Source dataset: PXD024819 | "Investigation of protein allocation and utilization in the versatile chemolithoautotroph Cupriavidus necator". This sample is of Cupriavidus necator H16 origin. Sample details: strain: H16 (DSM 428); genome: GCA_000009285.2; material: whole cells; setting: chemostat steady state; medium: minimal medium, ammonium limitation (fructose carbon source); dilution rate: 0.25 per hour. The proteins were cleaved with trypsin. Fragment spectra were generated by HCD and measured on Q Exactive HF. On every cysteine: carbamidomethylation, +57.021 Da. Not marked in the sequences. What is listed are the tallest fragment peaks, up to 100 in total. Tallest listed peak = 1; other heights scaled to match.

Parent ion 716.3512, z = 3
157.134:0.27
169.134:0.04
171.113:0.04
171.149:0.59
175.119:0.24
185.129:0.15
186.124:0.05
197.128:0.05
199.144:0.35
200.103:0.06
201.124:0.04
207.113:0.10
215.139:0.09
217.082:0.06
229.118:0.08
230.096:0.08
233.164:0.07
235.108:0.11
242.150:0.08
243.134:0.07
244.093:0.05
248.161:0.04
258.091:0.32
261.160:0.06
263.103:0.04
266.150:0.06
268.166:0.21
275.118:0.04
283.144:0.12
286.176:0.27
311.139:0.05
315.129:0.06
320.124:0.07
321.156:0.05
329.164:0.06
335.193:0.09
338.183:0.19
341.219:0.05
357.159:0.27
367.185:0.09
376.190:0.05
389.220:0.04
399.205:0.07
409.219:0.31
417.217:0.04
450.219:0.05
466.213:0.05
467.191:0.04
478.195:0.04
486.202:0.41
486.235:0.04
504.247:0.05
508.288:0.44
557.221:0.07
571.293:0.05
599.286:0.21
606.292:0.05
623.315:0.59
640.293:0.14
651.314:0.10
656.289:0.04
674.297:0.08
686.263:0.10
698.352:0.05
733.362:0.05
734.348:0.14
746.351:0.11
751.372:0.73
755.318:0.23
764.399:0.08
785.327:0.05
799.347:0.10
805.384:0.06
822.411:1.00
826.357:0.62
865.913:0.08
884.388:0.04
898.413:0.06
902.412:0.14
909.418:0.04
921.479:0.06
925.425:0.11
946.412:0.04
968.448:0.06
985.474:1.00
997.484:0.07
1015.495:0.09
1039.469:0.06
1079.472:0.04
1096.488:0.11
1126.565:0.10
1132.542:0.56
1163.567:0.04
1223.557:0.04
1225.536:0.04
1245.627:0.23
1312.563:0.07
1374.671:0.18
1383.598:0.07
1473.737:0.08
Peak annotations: 175.119 [y1]; 338.183 [y2]; 409.219 [y3]; 508.288 [y4]; 623.315 [y5]; 751.372 [y6]; 376.190 [y6(2+)]; 822.411 [y7]; 985.474 [y8]; 1132.542 [y9]; 1245.627 [y10]; 1374.671 [y11]; 1473.737 [y12]; 865.913 [y14(2+)]; 199.144 [b2]; 286.176 [b3]; 417.217 [b4]; 674.297 [b6]; 902.412 [b8]; 1015.495 [b9]; 321.156 [y2-17]; 606.292 [y5-17]; 733.362 [y6-18]; 734.348 [y6-17]; 367.185 [y6-18(2+)]; 805.384 [y7-17]; 968.448 [y8-17]; 268.166 [b3-18]; 399.205 [b4-18]; 656.289 [b6-18]; 997.484 [b9-18]; 171.149 [a2]; 389.220 [a4]; 171.113 [int. VA]; 200.103 [int. AQ]; 201.124 [int. VE-28]; 207.113 [int. YA-28]; 215.139 [int. EL-28]; 229.118 [int. VE]; 230.096 [int. PC-28]; 233.164 [int. LF-28]; 235.108 [int. YA]; 243.134 [int. EL]; 244.093 [int. QD]; 258.091 [int. PC]; 261.160 [int. LF]; 283.144 [int. FY-28]; 311.139 [int. FY]; 315.129 [int. AQD]; 357.159 [int. PCV]; 478.195 [int. YAQD]; 486.202 [int. PCVE]; 599.286 [int. PCVEL]; 746.351 [int. PCVELF]
Sequence: VVSMPCVELFYAQDVAYR
Match probability: 0.99
Molecular formula: C97H147N23O28S2
Mass error: +4.2 ppm
Intensity explained: 73%
Bond coverage: 15 of 17
Protein: Transketolase, chromosomal (cbbTC, P21725)
Position in protein: 585-602
Stretches of unproven order: P5-C6